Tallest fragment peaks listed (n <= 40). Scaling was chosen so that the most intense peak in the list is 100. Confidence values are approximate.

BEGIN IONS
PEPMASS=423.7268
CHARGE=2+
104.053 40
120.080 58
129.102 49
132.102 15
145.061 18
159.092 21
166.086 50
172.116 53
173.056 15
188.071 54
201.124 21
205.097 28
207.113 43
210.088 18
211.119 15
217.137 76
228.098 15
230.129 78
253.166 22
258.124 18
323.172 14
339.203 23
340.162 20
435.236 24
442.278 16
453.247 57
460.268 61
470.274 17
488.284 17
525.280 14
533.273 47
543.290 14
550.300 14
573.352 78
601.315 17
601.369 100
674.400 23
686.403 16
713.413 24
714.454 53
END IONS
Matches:
1) DGTIRVW 99%
Modified residues: none
Chemical formula: C38H59N11O11
Error: -0.6 ppm
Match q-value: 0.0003
From protein: mRNA export factor rae-1 (rae-1, Q93454)
Protein positions: 66-72
Taxon: Caenorhabditis elegans
Neutral mass: 845.439 Da
Order not fixed by the main ion series: D1-G2
Matched peaks: y1 = 205.10; y3 = 460.27; y4 = 573.35; y5 = 674.40; b2 = 173.06; b5 = 543.29; y6-18 = 713.41; b5-18 = 525.28; a2 = 145.06; imm W = 159.09

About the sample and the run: This sample is of Caenorhabditis elegans origin. Experimental condition: strain: syp-4::ha(ie29); gfp::cosa-1(meIs8); genotype: HA-tagged SYP-4, GFP-tagged COSA-1; material: meiotic nuclei from germline; time: young adult (48 hours after L1); medium: peptone-enriched nematode growth medium with E. coli OP50; treatment: bait: anti-HA antibody (SYP-4::HA); extract: anti-HA immunoprecipitation, in-gel digestion. Digestion enzyme: chymotrypsin.